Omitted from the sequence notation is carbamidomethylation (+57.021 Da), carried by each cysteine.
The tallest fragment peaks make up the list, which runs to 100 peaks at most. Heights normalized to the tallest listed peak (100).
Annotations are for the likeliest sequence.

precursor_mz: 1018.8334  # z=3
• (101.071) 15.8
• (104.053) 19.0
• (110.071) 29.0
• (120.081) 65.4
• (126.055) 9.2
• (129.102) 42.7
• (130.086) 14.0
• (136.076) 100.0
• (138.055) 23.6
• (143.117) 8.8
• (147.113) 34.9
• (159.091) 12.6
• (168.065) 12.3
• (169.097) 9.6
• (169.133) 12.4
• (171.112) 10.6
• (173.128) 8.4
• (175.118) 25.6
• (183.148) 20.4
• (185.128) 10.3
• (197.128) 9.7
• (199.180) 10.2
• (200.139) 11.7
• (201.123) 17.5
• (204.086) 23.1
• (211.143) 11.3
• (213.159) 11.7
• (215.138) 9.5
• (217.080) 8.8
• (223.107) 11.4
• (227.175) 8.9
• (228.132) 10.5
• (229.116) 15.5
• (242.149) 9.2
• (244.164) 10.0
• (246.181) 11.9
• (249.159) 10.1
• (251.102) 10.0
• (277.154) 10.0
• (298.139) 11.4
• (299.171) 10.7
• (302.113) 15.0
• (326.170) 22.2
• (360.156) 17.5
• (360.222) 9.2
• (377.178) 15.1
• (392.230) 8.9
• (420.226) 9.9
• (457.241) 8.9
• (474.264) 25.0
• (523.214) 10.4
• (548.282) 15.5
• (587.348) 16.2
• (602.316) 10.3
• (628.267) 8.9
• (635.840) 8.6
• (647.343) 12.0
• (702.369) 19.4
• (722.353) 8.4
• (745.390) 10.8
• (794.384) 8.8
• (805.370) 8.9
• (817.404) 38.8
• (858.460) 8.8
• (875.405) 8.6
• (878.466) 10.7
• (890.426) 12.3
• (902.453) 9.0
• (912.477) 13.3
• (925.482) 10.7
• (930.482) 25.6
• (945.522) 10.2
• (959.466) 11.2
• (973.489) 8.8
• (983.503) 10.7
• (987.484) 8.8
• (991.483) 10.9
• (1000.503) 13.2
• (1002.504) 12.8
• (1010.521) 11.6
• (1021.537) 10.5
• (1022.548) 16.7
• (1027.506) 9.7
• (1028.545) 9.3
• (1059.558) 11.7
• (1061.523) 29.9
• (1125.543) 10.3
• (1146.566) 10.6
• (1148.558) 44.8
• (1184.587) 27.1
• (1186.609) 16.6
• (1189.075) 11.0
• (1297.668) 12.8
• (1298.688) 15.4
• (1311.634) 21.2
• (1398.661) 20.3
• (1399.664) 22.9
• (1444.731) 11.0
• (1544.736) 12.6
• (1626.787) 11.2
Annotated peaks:
y1	147.113
y2	246.181
y3	360.222
y4	474.264
y5	587.348
y6	702.369
y7	817.404
y8	930.482
y9	1061.523
y10	1148.558
y11	1311.634
y12	1398.661
y14	1626.787
y23^2	1399.664
b2	200.139
b4	420.226
b7	745.390
b8	858.460
b9	1021.537
b10	1184.587
b11	1297.668
y1-H2O	129.102
y1-NH3	130.086
y4-NH3	457.241
y8-H2O	912.477
y14-NH3^2	805.370
y19-H2O^2	1146.566
b3-H2O^2	120.081
a4	392.230
internal-LS-CO	173.128
internal-PI-CO	183.148
internal-LS	201.123
internal-PI	211.143
internal-SY-CO	223.107
internal-LN	228.132
internal-ID	229.116
internal-LY-CO	249.159
internal-SY	251.102
internal-LY	277.154
internal-PID	326.170
internal-LMD	360.156
internal-PIDLY	602.316
imm M	104.053
imm Y	136.076
Putative peptide: AKGYPIDLYYLMDLSYSMLDDLNNVK
Conf.: very strong
Not ruled out: none
PTMs: none
Monoisotopic mass: 3053.4766 Da
Error: +0.6 ppm
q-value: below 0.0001
Protein's organism: Mus musculus
Order taken from the database: A1-K2, P5-D7, D13-L14

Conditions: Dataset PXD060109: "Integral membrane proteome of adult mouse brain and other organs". The sample material stems from Mus musculus. The digesting enzyme was trypsin.